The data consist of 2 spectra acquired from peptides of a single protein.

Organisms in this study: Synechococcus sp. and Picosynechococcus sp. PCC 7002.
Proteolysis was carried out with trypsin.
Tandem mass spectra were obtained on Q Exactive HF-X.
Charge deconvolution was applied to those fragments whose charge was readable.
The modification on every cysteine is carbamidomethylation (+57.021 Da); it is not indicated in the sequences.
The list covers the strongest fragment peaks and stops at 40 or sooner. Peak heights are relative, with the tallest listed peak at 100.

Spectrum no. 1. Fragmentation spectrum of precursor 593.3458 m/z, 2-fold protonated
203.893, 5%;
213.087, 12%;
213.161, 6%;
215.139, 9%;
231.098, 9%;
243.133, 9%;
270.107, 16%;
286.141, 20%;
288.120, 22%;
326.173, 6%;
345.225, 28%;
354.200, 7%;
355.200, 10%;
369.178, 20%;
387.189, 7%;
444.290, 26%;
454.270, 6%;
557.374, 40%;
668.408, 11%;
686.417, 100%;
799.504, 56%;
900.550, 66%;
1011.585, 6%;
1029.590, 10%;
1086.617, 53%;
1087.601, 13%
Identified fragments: y3 +GIR 345.225 | y4 +V 444.290 | y5 +I 557.374 | y6 +E 686.417 | y7 +I 799.504 | y8 +T 900.550 | y9 +E 1029.590 | y10 +G 1086.617 | b3 +VGE 286.141 | b4 +T 387.189 | b10 1011.585 | y6-H2O 668.408 | b4-H2O 369.178 | internal ET-H2O 213.087 | internal IV 213.161 | internal TI 215.139 | internal ET 231.098 | internal IE 243.133 | internal GET-H2O 270.107 | internal GET 288.120
Top hit: VGETIEIVGIR
Probability correct: 0.99

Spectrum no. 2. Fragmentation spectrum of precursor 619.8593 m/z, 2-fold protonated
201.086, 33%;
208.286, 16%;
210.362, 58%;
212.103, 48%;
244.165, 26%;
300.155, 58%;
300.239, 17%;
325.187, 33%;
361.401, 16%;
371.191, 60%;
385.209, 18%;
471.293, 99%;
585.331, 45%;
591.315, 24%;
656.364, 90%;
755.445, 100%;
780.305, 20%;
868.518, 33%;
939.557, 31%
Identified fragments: y4 471.293 | y5 +N 585.331 | y6 +A 656.364 | y7 +V 755.445 | y8 +L 868.518 | y9 +A 939.557 | b3 +AVE 300.155 | b4 +A 371.191 | internal EA 201.086 | internal NP 212.103 | internal PNI 325.187
Top hit: AVEALVANPNIK
Probability correct: 0.99

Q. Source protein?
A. Elongation factor Tu (tuf, B1XI63, Picosynechococcus sp.).

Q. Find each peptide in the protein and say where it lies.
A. AVEALVANPNIK (178-189), VGETIEIVGIR (249-259).

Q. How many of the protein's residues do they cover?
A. A total of 23 of 409 residues (6%).